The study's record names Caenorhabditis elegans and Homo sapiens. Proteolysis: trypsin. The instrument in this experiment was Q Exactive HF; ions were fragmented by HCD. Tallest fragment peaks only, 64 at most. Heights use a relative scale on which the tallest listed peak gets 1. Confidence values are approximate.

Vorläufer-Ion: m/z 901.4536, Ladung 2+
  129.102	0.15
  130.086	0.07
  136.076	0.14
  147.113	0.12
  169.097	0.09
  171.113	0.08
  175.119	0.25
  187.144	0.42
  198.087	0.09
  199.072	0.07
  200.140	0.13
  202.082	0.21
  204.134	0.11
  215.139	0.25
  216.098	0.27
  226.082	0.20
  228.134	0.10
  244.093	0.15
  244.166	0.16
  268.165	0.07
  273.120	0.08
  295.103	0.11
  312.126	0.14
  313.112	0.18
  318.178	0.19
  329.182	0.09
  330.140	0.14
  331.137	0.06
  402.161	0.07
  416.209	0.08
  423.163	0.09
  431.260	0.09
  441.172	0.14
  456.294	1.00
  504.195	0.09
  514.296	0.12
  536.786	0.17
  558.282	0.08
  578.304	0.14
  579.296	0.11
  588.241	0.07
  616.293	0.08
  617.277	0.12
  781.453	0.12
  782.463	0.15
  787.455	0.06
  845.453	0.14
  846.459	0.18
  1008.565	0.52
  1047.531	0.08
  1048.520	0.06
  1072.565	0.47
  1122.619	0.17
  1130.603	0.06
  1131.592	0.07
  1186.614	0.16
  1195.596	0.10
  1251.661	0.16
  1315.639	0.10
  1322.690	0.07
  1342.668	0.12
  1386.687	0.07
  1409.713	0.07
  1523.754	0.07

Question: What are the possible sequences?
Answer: TINSAENPGMM(ox)AIPLAR
Match confidence: 0.90
Runners-up: TINSAENPGM(ox)MAIPLAR [0.05]
The fragments leave the site open.

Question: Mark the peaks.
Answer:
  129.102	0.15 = unassigned
  130.086	0.07 = unassigned
  136.076	0.14 = unassigned
  147.113	0.12 = unassigned
  169.097	0.09 = unassigned
  171.113	0.08 = unassigned
  175.119	0.25 = y1
  187.144	0.42 = a2
  198.087	0.09 = unassigned
  199.072	0.07 = unassigned
  200.140	0.13 = unassigned
  202.082	0.21 = unassigned
  204.134	0.11 = unassigned
  215.139	0.25 = b2
  216.098	0.27 = unassigned
  226.082	0.20 = unassigned
  228.134	0.10 = unassigned
  244.093	0.15 = unassigned
  244.166	0.16 = unassigned
  268.165	0.07 = unassigned
  273.120	0.08 = int. NSA
  295.103	0.11 = unassigned
  312.126	0.14 = unassigned
  313.112	0.18 = unassigned
  318.178	0.19 = unassigned
  329.182	0.09 = b3
  330.140	0.14 = unassigned
  331.137	0.06 = unassigned
  402.161	0.07 = int. NSAE
  416.209	0.08 = unassigned
  423.163	0.09 = unassigned
  431.260	0.09 = unassigned
  441.172	0.14 = unassigned
  456.294	1.00 = y4
  504.195	0.09 = int. PGMM(ox)A
  514.296	0.12 = unassigned
  536.786	0.17 = y10^2
  558.282	0.08 = unassigned
  578.304	0.14 = unassigned
  579.296	0.11 = unassigned
  588.241	0.07 = unassigned
  616.293	0.08 = b6
  617.277	0.12 = int. PGMM(ox)AI
  781.453	0.12 = unassigned
  782.463	0.15 = unassigned
  787.455	0.06 = y7
  845.453	0.14 = unassigned
  846.459	0.18 = unassigned
  1008.565	0.52 = y10-CH4SO
  1047.531	0.08 = unassigned
  1048.520	0.06 = unassigned
  1072.565	0.47 = y10
  1122.619	0.17 = unassigned
  1130.603	0.06 = unassigned
  1131.592	0.07 = unassigned
  1186.614	0.16 = y11
  1195.596	0.10 = unassigned
  1251.661	0.16 = y12-CH4SO
  1315.639	0.10 = y12
  1322.690	0.07 = y13-CH4SO
  1342.668	0.12 = unassigned
  1386.687	0.07 = y13
  1409.713	0.07 = y14-CH4SO
  1523.754	0.07 = unassigned

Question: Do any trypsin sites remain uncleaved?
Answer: No, none.

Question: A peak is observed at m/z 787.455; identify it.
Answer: It is y7 at m/z 787.455: the last 7 residues (MAIPLAR), charge 1+.

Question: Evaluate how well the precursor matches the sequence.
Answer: The theoretical m/z is 901.4504, which gives an error of +3.6 ppm.